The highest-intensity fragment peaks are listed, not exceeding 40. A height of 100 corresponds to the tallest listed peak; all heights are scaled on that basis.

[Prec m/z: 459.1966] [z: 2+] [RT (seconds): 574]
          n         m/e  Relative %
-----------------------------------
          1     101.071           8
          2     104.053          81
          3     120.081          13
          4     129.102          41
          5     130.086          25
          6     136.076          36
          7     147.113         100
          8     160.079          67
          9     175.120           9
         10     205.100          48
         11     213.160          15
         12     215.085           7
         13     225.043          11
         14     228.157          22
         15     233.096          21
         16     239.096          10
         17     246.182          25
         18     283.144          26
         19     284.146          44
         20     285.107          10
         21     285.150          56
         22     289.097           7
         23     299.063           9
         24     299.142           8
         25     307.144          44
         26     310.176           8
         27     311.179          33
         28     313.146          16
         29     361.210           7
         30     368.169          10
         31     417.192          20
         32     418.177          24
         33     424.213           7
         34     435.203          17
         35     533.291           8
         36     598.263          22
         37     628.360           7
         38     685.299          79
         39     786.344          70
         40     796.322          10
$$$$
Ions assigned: {"147.113": "y1 +K", "307.144": "y2 +C[+57.0215]", "435.203": "y3 +Q", "598.263": "y4 +Y", "685.299": "y5 +S", "786.344": "y6 +T", "233.096": "b2 +MT", "129.102": "y1-H2O", "130.086": "y1-NH3", "417.192": "y3-H2O", "418.177": "y3-NH3", "215.085": "b2-H2O", "205.100": "a2", "289.097": "int QC[+57.0215]", "101.071": "imm. Q", "104.053": "imm. M", "136.076": "imm. Y"}
Candidate: MTSYQC[+57.0215]K
Estimated confidence: 0.99
Not ruled out: none close
Calculated monoisotopic mass: 916.3783 Da
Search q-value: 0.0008
From protein: Ribonuclease 4 (RNASE4, F7ATC2)
Residues: 62-68
Observed mass: 916.379 Da
Order taken from the database: none

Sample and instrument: Organism of origin: Equus caballus. Ejaculates separated into seminal plasma and sperm pellet; proteins digested and analysed by Vanquish nanoLC with Orbitrap Exploris 240 in DDA mode; Sequest HT search against horse UniProt proteome, 1% FDR. Recorded for this sample: material: seminal plasma. Enzyme used for proteolysis: trypsin. Fragmented by HCD.